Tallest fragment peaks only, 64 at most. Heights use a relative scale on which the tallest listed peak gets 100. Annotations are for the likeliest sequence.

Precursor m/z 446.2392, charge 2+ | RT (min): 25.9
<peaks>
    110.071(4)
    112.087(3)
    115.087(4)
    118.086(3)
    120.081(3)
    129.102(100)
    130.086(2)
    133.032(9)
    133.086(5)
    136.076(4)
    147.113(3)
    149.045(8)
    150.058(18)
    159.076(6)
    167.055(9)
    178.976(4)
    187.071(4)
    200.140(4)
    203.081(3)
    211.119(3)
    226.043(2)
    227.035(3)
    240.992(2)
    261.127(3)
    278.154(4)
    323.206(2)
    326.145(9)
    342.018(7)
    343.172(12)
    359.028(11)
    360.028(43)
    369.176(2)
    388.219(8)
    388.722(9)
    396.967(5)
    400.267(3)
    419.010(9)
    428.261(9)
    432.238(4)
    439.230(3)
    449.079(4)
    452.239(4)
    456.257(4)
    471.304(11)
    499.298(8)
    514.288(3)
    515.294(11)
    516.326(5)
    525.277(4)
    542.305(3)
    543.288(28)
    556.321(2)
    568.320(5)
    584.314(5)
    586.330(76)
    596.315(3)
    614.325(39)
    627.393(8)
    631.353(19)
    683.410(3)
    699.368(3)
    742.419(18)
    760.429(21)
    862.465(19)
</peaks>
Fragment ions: a6 586.330, b6 614.325, b5 543.288, b7 742.419, y1 150.058, b3 343.172, a5 515.294, y7^2+ 388.722, a4 428.261, b3-17 326.145, a2 159.076, b5-18 525.277, y2 278.154, b4 456.257, b2 187.071, b4-17 439.230, y2-17 261.127, Imm-R-17 112.087, b6-18 596.315
Potential peptides: {"DARLSAKM": "99%"}
Molecular formula: C36H66N12O12S
Calculated monoisotopic mass: 890.4644 Da
Mass error: -0.6 ppm
Matched intensity: 40%
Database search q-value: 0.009
Source protein: Phospholipid transfer protein (PLTP, P55058)
Residues: 370-377
Taxon: Homo sapiens

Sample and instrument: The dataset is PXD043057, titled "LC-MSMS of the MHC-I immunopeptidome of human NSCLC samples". Species sampled: Homo sapiens. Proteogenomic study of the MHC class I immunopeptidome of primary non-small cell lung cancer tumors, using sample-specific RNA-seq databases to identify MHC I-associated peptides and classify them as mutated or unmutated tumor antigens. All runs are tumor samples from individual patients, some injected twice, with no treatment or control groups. Which protease was used? None; the peptides were measured undigested. The instrument was orbitrap.